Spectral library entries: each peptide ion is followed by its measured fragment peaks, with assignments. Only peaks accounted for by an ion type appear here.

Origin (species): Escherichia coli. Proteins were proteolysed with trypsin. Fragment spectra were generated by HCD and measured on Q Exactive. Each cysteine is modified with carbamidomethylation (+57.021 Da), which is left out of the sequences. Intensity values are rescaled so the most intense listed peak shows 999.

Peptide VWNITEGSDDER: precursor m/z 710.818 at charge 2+
102.055 49 imm E
112.087 37 imm R-NH3
158.093 69 y1-NH3+
159.091 345 imm W
175.119 531 y1+
187.071 42 int EG
200.139 297 int NI-CO
203.102 50 int TE-CO
213.086 50 int TE-H2O
228.134 99 int NI
231.097 84 int TE
258.160 522 a2+
286.154 803 b2+
287.133 37 y2-NH3+
301.128 324 int WN
304.161 999 y2+
311.171 67 int NIT-H2O
329.182 47 int NIT
400.196 544 b3+
419.188 223 y3+
513.280 37 b4+
621.247 58 y5+
678.268 441 y6+
789.299 70 y7-H2O+
807.310 275 y7+
890.352 51 y8-H2O+
891.337 49 y8-NH3+
908.358 899 y8+
1021.446 262 y9+
1117.477 42 b10+
1118.456 123 y10-NH3+
1135.485 558 y10+
Probability: 99%

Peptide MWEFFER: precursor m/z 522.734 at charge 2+
84.045 249 imm E-H2O
102.055 285 imm E
104.053 988 imm M
112.087 88 imm R-NH3
120.081 624 imm F
158.093 84 y1-NH3+
159.092 625 imm W
175.119 966 y1+
287.135 126 y2-NH3+
290.132 999 a2+
304.162 103 y2+
318.126 149 b2+
424.187 38 int EFF
434.202 125 y3-NH3+
451.229 143 y3+
581.269 65 y4-NH3+
598.298 583 y4+
709.331 165 y5-H2O+
727.340 737 y5+
913.420 233 y6+
Probability: 99%

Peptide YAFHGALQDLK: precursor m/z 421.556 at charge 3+
88.039 22 imm D
101.071 45 imm Q
110.071 302 imm H
120.081 244 imm F
129.102 341 y1-H2O+
130.086 163 y1-NH3+
136.075 999 imm Y
147.113 255 y1+
157.134 31 int AL-CO
167.093 14 int HG-CO
185.128 17 int AL
195.088 44 int HG
207.112 184 a2+
235.107 125 b2+
242.150 30 int LQ
242.186 33 y2-H2O+
244.092 40 int QD
257.139 21 int FH-CO
260.120 16 b4++
260.196 169 y2+
266.125 23 int HGA
285.134 68 int FH
342.155 19 int FHG
356.169 48 int AFH
375.222 34 y3+
413.192 30 int AFHG
441.245 84 y8++
486.252 22 y4-NH3+
503.284 37 y4+
550.295 20 y10++
647.294 22 b6+
744.422 85 y7+
Probability: 99%

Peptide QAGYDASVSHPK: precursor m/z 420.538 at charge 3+
88.039 104 imm D
101.071 64 a1+
101.107 32 imm K
110.071 529 imm H
129.102 216 y1-H2O+
130.086 62 y1-NH3+
136.075 999 imm Y
147.112 108 y1+
172.107 74 a2+
182.092 93 b2-H2O+
183.076 167 b2-NH3+
200.102 66 b2+
226.154 141 y2-H2O+
239.114 74 b3-H2O+
244.165 803 y2+
306.155 97 int VSH-H2O
318.675 29 y6-H2O++
324.166 109 int VSH
327.682 31 y6++
336.118 135 int GYD
354.194 29 y7-H2O++
381.223 94 y3+
402.178 129 b4-H2O+
403.160 30 b4-NH3+
407.157 39 int AGYD
411.196 154 int SVSH
468.254 325 y4+
517.203 378 b5-H2O+
567.325 174 y5+
588.239 79 b6-H2O+
654.355 198 y6+
675.267 42 b7-H2O+
725.388 61 y7+
Probability: 99%